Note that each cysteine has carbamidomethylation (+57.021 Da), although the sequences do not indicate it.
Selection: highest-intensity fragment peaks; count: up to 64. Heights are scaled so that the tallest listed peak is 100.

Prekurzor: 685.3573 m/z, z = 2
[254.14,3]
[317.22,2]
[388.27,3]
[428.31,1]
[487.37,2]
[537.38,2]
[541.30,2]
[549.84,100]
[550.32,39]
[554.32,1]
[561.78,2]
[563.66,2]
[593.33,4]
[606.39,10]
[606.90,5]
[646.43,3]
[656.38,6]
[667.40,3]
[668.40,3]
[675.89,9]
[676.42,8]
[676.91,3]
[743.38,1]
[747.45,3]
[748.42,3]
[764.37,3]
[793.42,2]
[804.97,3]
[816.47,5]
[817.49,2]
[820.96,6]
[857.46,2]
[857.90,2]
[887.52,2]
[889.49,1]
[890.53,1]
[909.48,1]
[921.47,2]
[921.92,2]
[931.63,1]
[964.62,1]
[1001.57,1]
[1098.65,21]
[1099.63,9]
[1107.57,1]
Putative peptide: ASIPNADDVVAAAR
Assignment confidence: 99%
Modified residues: none | Formula: C57H96N18O21 | Calculated monoisotopic mass: 1368.6997 Da | Matched intensity: 57% | Cleavages seen: 5 of 13 | Order not fixed by the main ion series: A1-S2, P4-A6, D7-V9, A11-R14
Fragment assignments:
y4: 388.27
y5: 487.37
y8: 816.47
y11: 1098.65
y11 2+: 549.84
y12 2+: 606.39
b3-H2O: 254.14
precursor-H2O 2+: 675.89
y8 iso1: 817.49
y11 iso1: 1099.63

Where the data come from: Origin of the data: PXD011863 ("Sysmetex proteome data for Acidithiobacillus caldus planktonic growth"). Biological source: Acidithiobacillus caldus. Proteins were cut into peptides with trypsin. The mass spectrometer used for acquisition was LTQ Orbitrap Elite. Fragment masses are of low resolution, good to about 0.5 m/z.